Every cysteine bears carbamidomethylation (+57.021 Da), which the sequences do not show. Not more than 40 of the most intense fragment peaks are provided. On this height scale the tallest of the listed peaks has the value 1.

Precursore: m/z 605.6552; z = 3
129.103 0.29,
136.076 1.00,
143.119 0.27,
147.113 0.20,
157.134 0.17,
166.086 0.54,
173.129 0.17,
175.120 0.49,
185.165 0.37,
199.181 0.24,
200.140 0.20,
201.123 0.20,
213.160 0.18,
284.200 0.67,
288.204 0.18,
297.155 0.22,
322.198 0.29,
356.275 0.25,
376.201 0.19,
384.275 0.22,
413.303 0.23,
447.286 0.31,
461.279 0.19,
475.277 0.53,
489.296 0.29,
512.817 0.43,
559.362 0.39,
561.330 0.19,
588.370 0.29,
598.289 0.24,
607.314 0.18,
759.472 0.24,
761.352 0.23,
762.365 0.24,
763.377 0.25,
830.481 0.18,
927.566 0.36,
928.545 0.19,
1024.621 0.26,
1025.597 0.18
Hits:
- EELSM(ox)GQPPASLGTLLR (90%)
Mods: oxidation on M5; Calculated mass: 1813.9244 Da; Bond coverage: 6 of 16; Protein: Solute carrier family 22 member 12 (SLC22A12, Q96S37); Position in protein: 326-342; Neutral mass: 1813.944 Da
Identified fragments: 175.120 -> y1, 288.204 -> y2, 559.362 -> y5, 759.472 -> y7, 927.566 -> y9, 1024.621 -> y10, 512.817 -> y10++

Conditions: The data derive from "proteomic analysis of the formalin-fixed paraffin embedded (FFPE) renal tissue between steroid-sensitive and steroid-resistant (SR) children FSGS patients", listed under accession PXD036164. The sample material stems from Homo sapiens. Conditions of this sample: material: kidney biopsy, formalin-fixed paraffin-embedded; clinical group: focal segmental glomerulosclerosis (children). Enzyme: trypsin. Spectra from Q Exactive HF, fragmentation method HCD.